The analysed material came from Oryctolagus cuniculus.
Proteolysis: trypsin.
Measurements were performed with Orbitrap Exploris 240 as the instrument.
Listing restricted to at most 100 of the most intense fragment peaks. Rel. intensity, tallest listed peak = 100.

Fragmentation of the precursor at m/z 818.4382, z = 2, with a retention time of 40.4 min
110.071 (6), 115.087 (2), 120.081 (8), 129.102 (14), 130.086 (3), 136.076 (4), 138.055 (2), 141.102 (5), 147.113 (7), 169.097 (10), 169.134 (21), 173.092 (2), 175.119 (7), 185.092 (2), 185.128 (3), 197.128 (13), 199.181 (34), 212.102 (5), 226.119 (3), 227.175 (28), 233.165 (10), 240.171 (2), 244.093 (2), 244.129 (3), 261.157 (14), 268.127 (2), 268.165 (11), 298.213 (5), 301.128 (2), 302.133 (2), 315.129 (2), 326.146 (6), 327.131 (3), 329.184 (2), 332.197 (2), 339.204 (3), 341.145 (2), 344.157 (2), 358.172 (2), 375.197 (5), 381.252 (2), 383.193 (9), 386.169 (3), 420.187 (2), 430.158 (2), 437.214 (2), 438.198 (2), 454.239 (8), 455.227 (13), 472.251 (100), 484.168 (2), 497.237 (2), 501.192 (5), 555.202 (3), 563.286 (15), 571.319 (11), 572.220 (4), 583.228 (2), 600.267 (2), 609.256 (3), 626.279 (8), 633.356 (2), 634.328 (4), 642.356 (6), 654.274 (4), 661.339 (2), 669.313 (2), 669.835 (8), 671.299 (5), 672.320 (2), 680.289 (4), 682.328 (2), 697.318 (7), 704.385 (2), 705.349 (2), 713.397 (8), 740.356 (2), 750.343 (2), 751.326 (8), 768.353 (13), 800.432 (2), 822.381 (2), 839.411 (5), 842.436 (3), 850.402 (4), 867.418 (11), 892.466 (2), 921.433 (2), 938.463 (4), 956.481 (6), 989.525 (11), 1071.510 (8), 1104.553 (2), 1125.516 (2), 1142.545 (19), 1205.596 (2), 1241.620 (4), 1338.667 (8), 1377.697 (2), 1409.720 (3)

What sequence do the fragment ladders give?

Precursor m/z 818.4382 at 2+ works out to 1634.862 Da neutral mass.

Reading the y ions from the C-terminus, with water plus a proton (19.018) as the start:
y1 147.113: +128.095 = K
y2 261.157: +114.044 = N
y3 375.197: +114.040 = N
y4 472.251: +97.054 = P
y5 571.319: +99.068 = V
y6 642.356: +71.037 = A
y7 713.397: +71.041 = A
y8 842.436: +129.039 = E
y9 956.481: +114.045 = N
y10 1071.510: +115.029 = D
y11 1142.545: +71.035 = A
y12 1241.620: +99.075 = V
y13 1338.667: +97.047 = P
y14 1409.720: +71.053 = A
From the last y ion to the intact peptide (MH+): 226.15 = possibly L/I + L/I

Starting from a proton (1.007), the b series reads from the N-terminus:
b2 227.175: +226.168 = possibly L/I + L/I
b3 298.213: +71.038 = A

These singly charged ions give only part of the sequence: [gap 226.168]APVADNEAAVPNNK.

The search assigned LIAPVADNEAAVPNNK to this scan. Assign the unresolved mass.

LI accounts for the 226.168 gap (calc. 226.168).
Total: 1634.863 Da calculated, 1634.862 Da from the precursor.

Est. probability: 99%
Fragment matches: 472.251 -> y4 | 199.181 -> a2 | 227.175 -> b2 | 169.134 -> int. PV-CO | 1142.545 -> y11 | 261.157 -> y2 | 129.102 -> y1-H2O | 197.128 -> int. PV | 455.227 -> y4-NH3 | 571.319 -> y5 | 268.165 -> int. APV | 169.097 -> int. AP | 383.193 -> int. PVAD | 626.279 -> int. PVADNE | 1071.510 -> y10 | 1338.667 -> y13 | 713.397 -> y7 | 669.835 -> y13^2+ | 454.239 -> y4-H2O | 147.113 -> y1 | 956.481 -> y9 | 642.356 -> y6 | 326.146 -> int. PNN | 212.102 -> int. PN | 141.102 -> int. AP-CO | 298.213 -> b3 | 375.197 -> y3 | 938.463 -> y9-H2O | 1241.620 -> y12 | 1409.720 -> y14 | 130.086 -> y1-NH3 | 244.129 -> y2-NH3 | 339.204 -> int. APVA | 185.128 -> int. IA | 386.169 -> int. NEAA | 842.436 -> y8 | 358.172 -> y3-NH3 | 430.158 -> int. ADNE | 497.237 -> int. PVADN | 244.093 -> int. NE | 1125.516 -> y11-NH3 | 381.252 -> int. IAPV | 705.349 -> y14^2+ | 315.129 -> int. NEA